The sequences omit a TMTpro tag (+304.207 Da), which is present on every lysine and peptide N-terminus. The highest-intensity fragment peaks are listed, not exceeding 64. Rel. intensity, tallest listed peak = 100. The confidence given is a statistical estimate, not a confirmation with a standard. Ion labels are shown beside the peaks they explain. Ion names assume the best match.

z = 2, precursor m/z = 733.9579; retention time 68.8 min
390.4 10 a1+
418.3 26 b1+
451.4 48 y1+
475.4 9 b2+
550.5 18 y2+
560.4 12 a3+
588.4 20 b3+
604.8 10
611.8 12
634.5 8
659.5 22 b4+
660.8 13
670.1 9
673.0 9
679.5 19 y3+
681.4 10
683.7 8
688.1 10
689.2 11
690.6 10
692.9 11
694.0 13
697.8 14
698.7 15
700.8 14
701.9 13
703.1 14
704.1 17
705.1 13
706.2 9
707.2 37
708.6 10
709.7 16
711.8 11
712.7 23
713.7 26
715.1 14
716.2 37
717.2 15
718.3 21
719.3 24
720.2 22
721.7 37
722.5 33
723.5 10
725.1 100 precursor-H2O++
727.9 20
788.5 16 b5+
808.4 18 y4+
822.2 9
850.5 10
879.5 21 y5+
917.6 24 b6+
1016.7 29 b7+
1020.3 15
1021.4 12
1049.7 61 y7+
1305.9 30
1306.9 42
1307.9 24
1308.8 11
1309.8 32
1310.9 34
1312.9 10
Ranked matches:
1. IGLAEEVK, very high
Elemental formula: C54[13C]14H117N11[15N]4O19; Theoretical neutral mass: 1465.9001 Da; Explained intensity: 35%; Backbone bonds with an ion: 7 of 7; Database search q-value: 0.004; Species: Drosophila melanogaster; Precursor neutral mass: 1465.901 Da

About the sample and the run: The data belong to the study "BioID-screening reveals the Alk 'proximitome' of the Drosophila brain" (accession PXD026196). This sample is of Drosophila melanogaster origin. Sample details: material: larval brain; extract: streptavidin pull-down of biotinylated proteins. The enzyme used for digestion was trypsin. Spectra were acquired by CID fragmentation; the instrument was Orbitrap Fusion Lumos. The fragment scans are low resolution (about ±0.5 m/z).